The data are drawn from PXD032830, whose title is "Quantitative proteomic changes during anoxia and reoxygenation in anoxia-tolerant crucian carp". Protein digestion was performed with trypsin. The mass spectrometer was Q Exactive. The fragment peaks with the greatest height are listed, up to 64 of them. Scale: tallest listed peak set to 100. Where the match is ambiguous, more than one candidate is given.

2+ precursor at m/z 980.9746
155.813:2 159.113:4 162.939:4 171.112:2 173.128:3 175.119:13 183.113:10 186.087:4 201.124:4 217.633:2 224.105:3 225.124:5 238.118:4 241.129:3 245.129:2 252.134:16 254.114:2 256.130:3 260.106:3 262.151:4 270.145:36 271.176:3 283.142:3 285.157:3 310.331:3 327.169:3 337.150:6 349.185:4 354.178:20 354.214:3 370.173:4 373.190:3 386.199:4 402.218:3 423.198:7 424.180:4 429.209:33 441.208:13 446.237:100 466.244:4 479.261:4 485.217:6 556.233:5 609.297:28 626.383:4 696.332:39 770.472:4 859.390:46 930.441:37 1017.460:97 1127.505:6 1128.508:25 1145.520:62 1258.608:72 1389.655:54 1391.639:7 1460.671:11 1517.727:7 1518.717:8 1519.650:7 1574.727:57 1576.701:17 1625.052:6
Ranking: {"LSSVGGAIMQSAYSYPSSR": "medium, 80%", "LSSVGGAMIQSAYSYPSSR": "very low, 15%"}
Two adjacent residues could be the other way round.
Ion assignments under the best match: [(446.24, "y4"), (1017.46, "y9"), (1145.52, "y10"), (1574.73, "y15"), (1389.66, "y12"), (859.39, "y7"), (696.33, "y6"), (930.44, "y8"), (270.15, "b3-H2O"), (429.21, "y4-NH3"), (609.30, "y5"), (1128.51, "y10-NH3"), (175.12, "y1"), (1460.67, "y13"), (183.11, "b2-H2O"), (1517.73, "y14"), (1127.51, "y10-H2O"), (201.12, "b2"), (186.09, "internal-GGA"), (349.19, "y3"), (262.15, "y2"), (260.11, "internal-MQ"), (285.16, "internal-VGGA"), (373.19, "internal-IMQ"), (173.13, "a2"), (245.13, "y2-NH3")]